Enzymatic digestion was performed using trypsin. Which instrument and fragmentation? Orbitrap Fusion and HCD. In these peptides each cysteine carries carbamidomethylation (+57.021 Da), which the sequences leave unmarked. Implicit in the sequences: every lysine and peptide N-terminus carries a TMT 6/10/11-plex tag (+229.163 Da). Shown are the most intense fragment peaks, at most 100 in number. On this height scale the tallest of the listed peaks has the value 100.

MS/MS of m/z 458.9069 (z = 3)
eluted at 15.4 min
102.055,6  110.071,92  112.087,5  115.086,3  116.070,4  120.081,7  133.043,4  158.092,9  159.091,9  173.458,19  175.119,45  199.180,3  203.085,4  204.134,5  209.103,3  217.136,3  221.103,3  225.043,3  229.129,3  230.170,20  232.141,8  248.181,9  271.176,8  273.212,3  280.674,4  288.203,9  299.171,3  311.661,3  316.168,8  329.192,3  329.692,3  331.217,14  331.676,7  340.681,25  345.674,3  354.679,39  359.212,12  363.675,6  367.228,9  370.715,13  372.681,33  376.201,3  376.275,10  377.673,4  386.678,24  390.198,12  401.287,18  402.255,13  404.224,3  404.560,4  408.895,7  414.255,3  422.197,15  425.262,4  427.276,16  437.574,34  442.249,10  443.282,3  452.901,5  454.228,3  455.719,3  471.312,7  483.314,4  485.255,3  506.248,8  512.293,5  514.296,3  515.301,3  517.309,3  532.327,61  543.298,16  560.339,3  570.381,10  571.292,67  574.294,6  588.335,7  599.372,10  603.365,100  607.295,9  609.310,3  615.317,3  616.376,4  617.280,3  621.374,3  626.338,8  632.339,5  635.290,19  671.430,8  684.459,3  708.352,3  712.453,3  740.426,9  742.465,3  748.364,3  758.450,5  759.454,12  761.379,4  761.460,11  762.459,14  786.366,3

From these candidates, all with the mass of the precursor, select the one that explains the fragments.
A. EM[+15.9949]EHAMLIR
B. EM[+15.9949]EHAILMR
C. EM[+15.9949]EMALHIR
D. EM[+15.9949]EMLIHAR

A; EM[+15.9949]EHAMLIR. b and y ions matched: 12 for A, 10 for B, 8 for C and 6 for D.

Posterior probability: 0.99
Annotation:
603.37 y5
110.07 imm. H
571.29 b3-CH4SO
532.33 y4
175.12 y1
437.57 precursor-CH4SO+++
386.68 b4++
230.17 cleaved tag
635.29 b3
401.29 y3
422.20 b5++
331.22 a1
370.72 y6++
359.21 b1
442.25 b2-CH4SO
740.43 y6
288.20 y2
607.30 a3
158.09 y1-NH3
271.18 y2-NH3
316.17 int(AML)
506.25 b2
102.06 imm. E
112.09 imm. R-NH3
452.90 precursor-H2O+++
203.09 int(AM)
377.67 b4-H2O++
708.35 b4-CH4SO
515.30 y4-NH3
209.10 int(HA)
617.28 b3-H2O
Further peaks fit a co-eluting peptide: AGLVTAR [z=2] - b3 471.31, b4 570.38, y6 616.38, b5 671.43, b6 742.47